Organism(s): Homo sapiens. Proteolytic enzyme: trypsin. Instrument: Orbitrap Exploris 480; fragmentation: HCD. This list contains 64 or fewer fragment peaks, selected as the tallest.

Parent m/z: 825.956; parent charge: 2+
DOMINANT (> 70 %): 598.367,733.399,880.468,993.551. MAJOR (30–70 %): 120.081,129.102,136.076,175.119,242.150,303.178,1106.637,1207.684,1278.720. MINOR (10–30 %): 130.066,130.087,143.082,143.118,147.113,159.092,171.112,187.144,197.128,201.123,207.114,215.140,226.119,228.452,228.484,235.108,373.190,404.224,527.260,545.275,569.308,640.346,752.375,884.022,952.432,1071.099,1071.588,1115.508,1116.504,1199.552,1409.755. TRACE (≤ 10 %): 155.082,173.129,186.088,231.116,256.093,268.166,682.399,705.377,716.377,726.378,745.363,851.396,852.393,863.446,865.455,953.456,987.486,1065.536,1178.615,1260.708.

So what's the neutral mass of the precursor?
Taking the proton mass 1.00728 off the m/z and then multiplying by 2 gives 1649.897 Da.

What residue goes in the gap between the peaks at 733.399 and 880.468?
The residue mass of phenylalanine (F) is 147.068, which matches the gap of 147.069.

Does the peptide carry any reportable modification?
No, none to report.

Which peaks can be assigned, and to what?
| m/z | ion |
|---|---|
| 147.113 | y1 |
| 733.399 | y6 |
| 880.468 | y7 |
| 993.551 | y8 |
| 1106.637 | y9 |
| 1207.684 | y10 |
| 1278.720 | y11 |
| 1409.755 | y12 |
| 143.082 | b2 |
| 242.150 | b3 |
| 373.190 | b4 |
| 545.275 | b6 |
| 129.102 | y1-H2O |
| 130.087 | y1-NH3 |
| 716.377 | y6-NH3 |
| 863.446 | y7-NH3 |
| 1260.708 | y11-H2O |
| 527.260 | b6-H2O |
| 640.346 | b7-H2O |
| 143.118 | internal-AV-CO |
| 155.082 | internal-PG |
| 171.112 | internal-AV |
| 187.144 | internal-TL-CO |
| 197.128 | internal-TL-H2O |
| 215.140 | internal-TL |
| 231.116 | internal-VM |
| 120.081 | Imm-F |

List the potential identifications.
AAVMATLLFPGREFK
Chance of being right: 99%